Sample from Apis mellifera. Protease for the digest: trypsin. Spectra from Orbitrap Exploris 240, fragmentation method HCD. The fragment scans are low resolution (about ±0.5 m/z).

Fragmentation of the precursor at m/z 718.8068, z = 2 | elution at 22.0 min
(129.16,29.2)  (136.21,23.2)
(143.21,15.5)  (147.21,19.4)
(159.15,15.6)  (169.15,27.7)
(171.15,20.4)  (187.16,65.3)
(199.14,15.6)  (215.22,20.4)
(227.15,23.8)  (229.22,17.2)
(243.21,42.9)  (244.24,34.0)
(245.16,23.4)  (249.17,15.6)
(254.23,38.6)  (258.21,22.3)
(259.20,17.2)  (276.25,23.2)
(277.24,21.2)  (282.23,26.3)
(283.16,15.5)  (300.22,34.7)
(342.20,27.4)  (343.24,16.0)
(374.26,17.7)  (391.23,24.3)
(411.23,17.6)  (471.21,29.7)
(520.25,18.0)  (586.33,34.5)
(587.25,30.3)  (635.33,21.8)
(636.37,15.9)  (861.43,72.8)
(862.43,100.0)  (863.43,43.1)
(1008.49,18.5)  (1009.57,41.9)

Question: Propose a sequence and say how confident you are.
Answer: EGLEFPEDEDEK
Estimated confidence: 99%
Also possible: none close

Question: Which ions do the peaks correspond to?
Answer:
ion	m/z
y1	147.21
y2	276.25
y3	391.23
y4	520.25
y5	635.33
y7	861.43
y8	1008.49
b2	187.16
b3	300.22
y1-H2O	129.16
y2-H2O	258.21
y3-NH3	374.26
b2-H2O	169.15
b3-H2O	282.23
b4-H2O	411.23
a2	159.15

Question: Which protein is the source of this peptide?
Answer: Heat shock protein 83 (LOC411700, A0A7M7GZK8), residues 535 to 546.

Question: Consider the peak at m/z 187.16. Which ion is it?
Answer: m/z 187.16 is labelled b2, which refers to the first 2 residues (EG), charge 1+.